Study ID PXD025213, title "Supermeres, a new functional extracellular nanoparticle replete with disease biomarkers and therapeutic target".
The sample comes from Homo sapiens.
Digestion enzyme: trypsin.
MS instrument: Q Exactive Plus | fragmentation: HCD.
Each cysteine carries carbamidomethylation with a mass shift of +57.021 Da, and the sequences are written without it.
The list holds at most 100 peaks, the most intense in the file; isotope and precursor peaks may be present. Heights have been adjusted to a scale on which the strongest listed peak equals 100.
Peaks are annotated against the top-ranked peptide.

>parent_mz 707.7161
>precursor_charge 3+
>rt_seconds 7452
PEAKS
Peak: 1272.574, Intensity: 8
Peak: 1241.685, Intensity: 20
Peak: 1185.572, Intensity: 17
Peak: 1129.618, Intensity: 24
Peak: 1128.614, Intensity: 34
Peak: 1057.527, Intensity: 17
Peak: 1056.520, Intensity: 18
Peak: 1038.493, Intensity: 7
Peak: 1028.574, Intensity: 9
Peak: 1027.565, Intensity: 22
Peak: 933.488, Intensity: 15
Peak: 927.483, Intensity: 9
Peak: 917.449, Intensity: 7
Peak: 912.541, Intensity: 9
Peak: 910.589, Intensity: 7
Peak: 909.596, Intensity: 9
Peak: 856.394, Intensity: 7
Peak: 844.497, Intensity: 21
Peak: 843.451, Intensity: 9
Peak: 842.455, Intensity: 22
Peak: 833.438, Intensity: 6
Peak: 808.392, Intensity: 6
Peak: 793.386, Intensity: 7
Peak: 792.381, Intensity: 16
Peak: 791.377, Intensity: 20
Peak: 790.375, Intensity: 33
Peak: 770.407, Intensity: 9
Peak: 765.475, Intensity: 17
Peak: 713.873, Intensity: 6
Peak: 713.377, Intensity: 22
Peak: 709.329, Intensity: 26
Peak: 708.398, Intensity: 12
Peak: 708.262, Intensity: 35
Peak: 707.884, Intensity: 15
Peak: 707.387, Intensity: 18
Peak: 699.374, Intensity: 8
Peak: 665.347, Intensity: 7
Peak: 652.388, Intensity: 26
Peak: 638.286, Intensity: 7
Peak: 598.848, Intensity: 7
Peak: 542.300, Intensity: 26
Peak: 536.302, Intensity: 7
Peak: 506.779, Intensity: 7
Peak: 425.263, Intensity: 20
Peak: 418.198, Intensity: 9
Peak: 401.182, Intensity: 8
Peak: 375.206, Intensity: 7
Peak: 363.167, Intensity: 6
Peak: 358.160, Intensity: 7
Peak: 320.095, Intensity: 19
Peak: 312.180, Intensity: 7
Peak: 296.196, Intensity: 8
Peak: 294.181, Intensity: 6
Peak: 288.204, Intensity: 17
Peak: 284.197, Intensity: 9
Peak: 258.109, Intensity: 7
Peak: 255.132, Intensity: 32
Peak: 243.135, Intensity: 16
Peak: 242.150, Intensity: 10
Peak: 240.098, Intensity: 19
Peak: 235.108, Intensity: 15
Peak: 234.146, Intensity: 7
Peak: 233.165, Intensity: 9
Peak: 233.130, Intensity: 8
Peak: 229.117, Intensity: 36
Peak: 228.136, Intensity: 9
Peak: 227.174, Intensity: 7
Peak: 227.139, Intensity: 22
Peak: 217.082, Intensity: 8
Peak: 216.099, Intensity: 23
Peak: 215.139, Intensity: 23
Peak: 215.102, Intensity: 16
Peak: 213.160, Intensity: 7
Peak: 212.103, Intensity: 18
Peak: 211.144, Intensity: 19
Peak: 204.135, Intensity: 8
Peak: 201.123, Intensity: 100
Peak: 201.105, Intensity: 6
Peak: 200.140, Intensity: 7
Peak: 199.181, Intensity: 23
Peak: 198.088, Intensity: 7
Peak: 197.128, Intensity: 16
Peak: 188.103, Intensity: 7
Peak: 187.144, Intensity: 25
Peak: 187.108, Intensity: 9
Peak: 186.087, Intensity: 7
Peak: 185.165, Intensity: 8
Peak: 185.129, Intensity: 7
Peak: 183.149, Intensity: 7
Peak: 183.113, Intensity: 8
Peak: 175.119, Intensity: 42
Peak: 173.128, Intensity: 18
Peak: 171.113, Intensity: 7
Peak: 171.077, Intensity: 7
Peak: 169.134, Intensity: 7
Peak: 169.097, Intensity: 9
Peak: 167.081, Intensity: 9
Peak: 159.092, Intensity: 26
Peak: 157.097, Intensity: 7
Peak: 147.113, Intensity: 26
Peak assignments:
175.119: y1
188.103: a2
198.088: b2-H2O
216.099: b2
312.180: y2
363.167: b3
425.263: y3
652.388: y5
765.475: y6
912.541: y7
1027.565: y8
1028.574: y8 M+1
1128.614: y9
1129.618: y9 M+1
1241.685: y10
Proposed peptide: QSFVGM[Oxidation]LTITDFINILHR, probability 99%
Mods: oxidation on M6; Elemental formula: C96H153N25O27S; Calculated monoisotopic mass: 2120.1088 Da; Precursor mass error: +8.3 ppm; Backbone bonds with an ion: 11 of 17; Neutral mass: 2120.126 Da